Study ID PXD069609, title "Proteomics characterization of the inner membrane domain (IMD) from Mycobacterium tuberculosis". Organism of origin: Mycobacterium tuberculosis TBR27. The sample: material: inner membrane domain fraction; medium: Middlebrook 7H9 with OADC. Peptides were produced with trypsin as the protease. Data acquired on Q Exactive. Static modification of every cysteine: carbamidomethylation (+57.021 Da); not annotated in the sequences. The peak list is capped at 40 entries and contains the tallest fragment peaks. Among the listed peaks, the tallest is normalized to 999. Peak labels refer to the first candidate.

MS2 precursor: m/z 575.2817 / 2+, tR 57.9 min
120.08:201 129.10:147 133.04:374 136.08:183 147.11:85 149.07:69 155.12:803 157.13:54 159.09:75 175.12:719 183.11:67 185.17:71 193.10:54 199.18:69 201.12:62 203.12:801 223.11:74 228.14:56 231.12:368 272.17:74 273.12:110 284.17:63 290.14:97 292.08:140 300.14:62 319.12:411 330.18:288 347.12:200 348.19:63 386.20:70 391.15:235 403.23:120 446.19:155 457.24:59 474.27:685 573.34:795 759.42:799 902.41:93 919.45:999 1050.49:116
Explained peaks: 133.04 imm. C(cam), 159.09 imm. W, 175.12 y_1, 203.12 a_2, 231.12 b_2, 273.12 y_2-NH3, 290.14 y_2, 292.08 internal MC, 319.12 internal CW-CO, 347.12 internal CW, 386.20 y_3-NH3, 391.15 b_3, 403.23 y_3, 446.19 internal CWV, 457.24 y_4-NH3, 474.27 y_4, 573.34 y_5, 759.42 y_6, 902.41 y_7-NH3, 919.45 y_7, 1050.49 y_8
Leading candidate: VMCWVALDR
Est. probability: 99%
Mods: only the fixed ones; Theoretical neutral mass: 1148.5471 Da; Mass error: +1.5 ppm; Explained intensity: 74%; Bond coverage: 8 of 8; From protein: Trehalase (Rv2402, P71741); Protein positions: 480-488; Measured neutral mass: 1148.549 Da; Stretches of unproven order: none